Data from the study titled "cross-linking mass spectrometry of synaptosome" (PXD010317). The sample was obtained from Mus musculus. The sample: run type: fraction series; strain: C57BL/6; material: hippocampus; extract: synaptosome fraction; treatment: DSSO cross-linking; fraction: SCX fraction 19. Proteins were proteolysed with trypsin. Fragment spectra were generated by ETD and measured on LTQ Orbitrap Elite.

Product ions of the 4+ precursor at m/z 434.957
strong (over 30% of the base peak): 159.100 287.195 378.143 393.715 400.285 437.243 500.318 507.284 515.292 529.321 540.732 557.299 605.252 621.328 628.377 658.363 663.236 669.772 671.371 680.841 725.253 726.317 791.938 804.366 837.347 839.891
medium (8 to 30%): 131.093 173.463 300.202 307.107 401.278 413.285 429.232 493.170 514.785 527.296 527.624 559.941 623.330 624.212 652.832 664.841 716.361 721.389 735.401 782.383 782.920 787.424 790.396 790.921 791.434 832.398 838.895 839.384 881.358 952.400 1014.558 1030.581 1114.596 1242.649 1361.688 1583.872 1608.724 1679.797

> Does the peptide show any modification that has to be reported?
Yes. To be listed: carbamidomethylation on C2.

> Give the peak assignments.
131.093  z1
287.195  z2
529.321  z4
658.363  z5
393.715  z6++
429.232  z7++
507.284  z8++
623.330  z10++
680.841  z11++
716.361  z12++
307.107  c2
378.143  c3
493.170  c4
624.212  c5
725.253  c6
881.358  c7
952.400  c8
540.732  c9++
605.252  c10++
669.772  c11++
726.317  c12++
804.366  c13++
787.424  z6+H
1361.688  z11+H

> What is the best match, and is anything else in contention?
1) EC[Carbamidomethyl]ADMTRAQEELRK | 0.99

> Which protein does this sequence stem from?
Transcription elongation factor A protein-like 3 (Tceal3, Q8R0A5), residues 141 to 154; the same sequence is also encoded elsewhere (other genes: 1).

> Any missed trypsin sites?
After R7 and R13; 2 in total.